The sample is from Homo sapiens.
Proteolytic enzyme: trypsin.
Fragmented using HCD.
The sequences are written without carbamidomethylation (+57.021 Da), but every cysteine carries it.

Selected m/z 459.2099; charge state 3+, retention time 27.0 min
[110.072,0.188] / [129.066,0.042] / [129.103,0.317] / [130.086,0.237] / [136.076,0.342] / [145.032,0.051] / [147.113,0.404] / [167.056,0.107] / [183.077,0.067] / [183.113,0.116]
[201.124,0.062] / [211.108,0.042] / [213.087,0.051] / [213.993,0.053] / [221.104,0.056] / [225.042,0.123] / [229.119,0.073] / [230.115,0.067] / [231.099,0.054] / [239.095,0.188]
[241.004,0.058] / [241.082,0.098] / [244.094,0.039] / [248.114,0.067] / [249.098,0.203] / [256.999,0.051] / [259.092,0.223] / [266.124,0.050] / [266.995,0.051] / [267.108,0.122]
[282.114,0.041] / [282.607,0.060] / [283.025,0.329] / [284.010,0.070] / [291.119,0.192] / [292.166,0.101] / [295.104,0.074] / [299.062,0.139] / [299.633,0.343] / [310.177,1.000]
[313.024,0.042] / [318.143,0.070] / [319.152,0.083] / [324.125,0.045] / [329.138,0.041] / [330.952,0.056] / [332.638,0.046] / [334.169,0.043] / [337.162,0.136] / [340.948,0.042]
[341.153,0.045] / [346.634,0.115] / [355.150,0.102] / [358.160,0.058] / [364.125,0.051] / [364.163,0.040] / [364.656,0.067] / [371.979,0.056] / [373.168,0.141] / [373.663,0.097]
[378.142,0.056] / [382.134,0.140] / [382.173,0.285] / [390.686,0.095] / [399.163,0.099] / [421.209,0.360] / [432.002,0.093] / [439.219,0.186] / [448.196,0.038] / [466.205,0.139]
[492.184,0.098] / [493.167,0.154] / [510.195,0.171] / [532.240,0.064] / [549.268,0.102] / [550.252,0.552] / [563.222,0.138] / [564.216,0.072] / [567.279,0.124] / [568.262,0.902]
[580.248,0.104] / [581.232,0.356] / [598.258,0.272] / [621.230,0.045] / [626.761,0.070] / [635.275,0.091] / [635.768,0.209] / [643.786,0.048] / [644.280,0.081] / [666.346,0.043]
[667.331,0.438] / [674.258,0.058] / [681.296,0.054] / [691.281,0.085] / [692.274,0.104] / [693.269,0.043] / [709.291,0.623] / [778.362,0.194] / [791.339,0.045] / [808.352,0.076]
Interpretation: AQHEDQVEQ[Deamidated]YK [0.98]
PTMs: deamidation on Q9
Formula: C58H86N16O23
Theoretical neutral mass: 1374.6052 Da
Mass error: +2.0 ppm
Protein's organism: Homo sapiens
Order not fixed by the main ion series: A1-H3
Interpreted peaks: Imm-H (110.072); y1-H2O+ (129.103); y1-NH3+ (130.086); Imm-Y (136.076); y1+ (147.113); b2-NH3+ (183.077); internal VE-CO (201.124); internal VE-H2O (211.108); internal VE (229.119); internal EQ[Deamidated]-CO (231.099); internal EQ[Deamidated]-H2O (241.082); internal DQ (244.094); internal HE-H2O (249.098); internal EQ[Deamidated] (259.092); internal QH (266.124); internal HE (267.108); b5-H2O++ (282.114); b5-NH3++ (282.607); b5++ (291.119); y2-H2O+ (292.166); y2+ (310.177); b3-H2O+ (319.152); y5++ (334.169); b3+ (337.162); b6-NH3++ (346.634); b6++ (355.150); internal VEQ[Deamidated] (358.160); internal HED-H2O (364.125); internal HED (382.134); y3-H2O+ (421.209); y3+ (439.219); b4-H2O+ (448.196); b4+ (466.205); internal QHED (510.195); y4-H2O+ (550.252); b5-H2O+ (563.222); y4+ (568.262); y9-NH3++ (580.248); b5+ (581.232); y10-H2O++ (643.786); y10-NH3++ (644.280); y5+ (667.331); a6+ (681.296); b6-H2O+ (691.281); b6+ (709.291); y6-NH3+ (778.362); b7-NH3+ (791.339); b7+ (808.352)